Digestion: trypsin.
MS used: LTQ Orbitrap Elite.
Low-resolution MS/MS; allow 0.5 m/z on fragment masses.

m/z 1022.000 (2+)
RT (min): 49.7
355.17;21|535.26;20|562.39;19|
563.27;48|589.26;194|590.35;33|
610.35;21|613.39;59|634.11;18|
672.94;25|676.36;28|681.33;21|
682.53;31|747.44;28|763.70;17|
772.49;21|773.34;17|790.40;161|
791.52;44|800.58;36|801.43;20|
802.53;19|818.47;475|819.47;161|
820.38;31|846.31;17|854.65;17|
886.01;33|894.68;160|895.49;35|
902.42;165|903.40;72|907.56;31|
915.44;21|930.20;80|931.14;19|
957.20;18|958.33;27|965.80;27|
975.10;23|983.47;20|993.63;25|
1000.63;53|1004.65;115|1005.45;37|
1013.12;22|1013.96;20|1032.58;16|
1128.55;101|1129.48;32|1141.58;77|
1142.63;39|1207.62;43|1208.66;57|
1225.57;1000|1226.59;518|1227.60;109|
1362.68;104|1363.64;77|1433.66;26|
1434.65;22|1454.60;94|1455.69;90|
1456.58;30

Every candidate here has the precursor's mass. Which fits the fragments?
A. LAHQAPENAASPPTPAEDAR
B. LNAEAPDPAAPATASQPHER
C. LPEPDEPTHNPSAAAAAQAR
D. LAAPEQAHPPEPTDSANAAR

LAAPEQAHPPEPTDSANAAR, listed as D. A count of matched b and y ions gives 3 for A, 2 for B, 5 for C and 17 for D.

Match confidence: firm
Peak identities:
* 589.26 = y6
* 902.42 = y9
* 1128.55 = y11
* 1225.57 = y12
* 613.39 = y12++
* 1362.68 = y13
* 1433.66 = y14
* 894.68 = y17++
* 610.35 = b6
* 681.33 = b7
* 818.47 = b8
* 915.44 = b9
* 1141.58 = b11
* 1454.60 = b14
* 1207.62 = y12-H2O
* 790.40 = a8
* 1013.12 = parent-H2O++
* 590.35 = y6 M+1
* 819.47 = b8 M+1
* 903.40 = y9 M+1
* 1129.48 = y11 M+1
* 1142.63 = b11 M+1
* 1226.59 = y12 M+1
* 1363.64 = y13 M+1
* 1434.65 = y14 M+1
* 1455.69 = b14 M+1